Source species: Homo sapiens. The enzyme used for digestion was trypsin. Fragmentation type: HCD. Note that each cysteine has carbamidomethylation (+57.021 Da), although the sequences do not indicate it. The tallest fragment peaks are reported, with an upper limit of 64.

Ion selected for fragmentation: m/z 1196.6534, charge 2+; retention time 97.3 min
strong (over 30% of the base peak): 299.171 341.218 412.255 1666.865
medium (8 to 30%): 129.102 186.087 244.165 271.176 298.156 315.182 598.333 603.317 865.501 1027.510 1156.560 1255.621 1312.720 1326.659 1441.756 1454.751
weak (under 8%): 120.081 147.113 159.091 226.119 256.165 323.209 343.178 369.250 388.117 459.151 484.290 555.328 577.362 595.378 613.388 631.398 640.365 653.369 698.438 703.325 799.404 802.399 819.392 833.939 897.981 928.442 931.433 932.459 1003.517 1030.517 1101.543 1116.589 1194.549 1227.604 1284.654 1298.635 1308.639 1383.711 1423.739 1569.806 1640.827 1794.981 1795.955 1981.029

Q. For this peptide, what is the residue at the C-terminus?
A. Lysine (K).

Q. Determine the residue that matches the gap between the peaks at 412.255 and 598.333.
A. Measured gap 186.078 versus residue mass 186.079: a match to tryptophan (W).

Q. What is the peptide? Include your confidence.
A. (carb)-AAILWKPGAPFSIEEVEVAPPK, very high, 99%

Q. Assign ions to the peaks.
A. 120.081 = imm. F | 129.102 = y1-H2O | 147.113 = y1 | 159.091 = imm. W | 186.087 = b2 | 226.119 = internal PGA | 244.165 = y2 | 271.176 = a3 | 299.171 = b3 | 315.182 = internal WK | 323.209 = y3-H2O | 341.218 = y3 | 412.255 = b4 | 484.290 = internal AILW | 598.333 = b5 | 640.365 = y6 | 703.325 = internal PFSIEE | 833.939 = y16++ | 897.981 = y17++ | 1423.739 = y13-H2O | 1441.756 = y13 | 1569.806 = y15 | 1666.865 = y16 | 1981.029 = b18

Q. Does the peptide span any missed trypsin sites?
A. No site was missed.

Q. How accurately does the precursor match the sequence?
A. The theoretical m/z is 1196.6492, which gives an error of +3.5 ppm.